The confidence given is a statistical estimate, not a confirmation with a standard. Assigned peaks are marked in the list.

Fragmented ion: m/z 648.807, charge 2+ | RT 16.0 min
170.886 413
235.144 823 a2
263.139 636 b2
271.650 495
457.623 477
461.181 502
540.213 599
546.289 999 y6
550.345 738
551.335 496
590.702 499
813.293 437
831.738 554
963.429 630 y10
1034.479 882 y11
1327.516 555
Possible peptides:
* VYASDSQPGASSK, probable
Chemical formula: C54H85N15O22
Matched intensity: 41%
Backbone bonds with an ion: 3 of 12
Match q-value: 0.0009
From protein: Hydrogenase regulation HoxX (hoxX, O67224)
Species: Aquifex aeolicus

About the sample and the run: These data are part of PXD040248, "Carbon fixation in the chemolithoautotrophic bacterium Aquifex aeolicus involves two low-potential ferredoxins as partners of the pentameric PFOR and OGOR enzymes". The analysed material came from Aquifex aeolicus. Sample conditions: strain: VF5; material: cells; medium: SME mineral medium with thiosulfate under H2/CO2; time: late exponential phase; extract: total protein extract (5% SDS), S-Trap digestion. The digesting enzyme was trypsin. Instrument and fragmentation method: Q Exactive, HCD.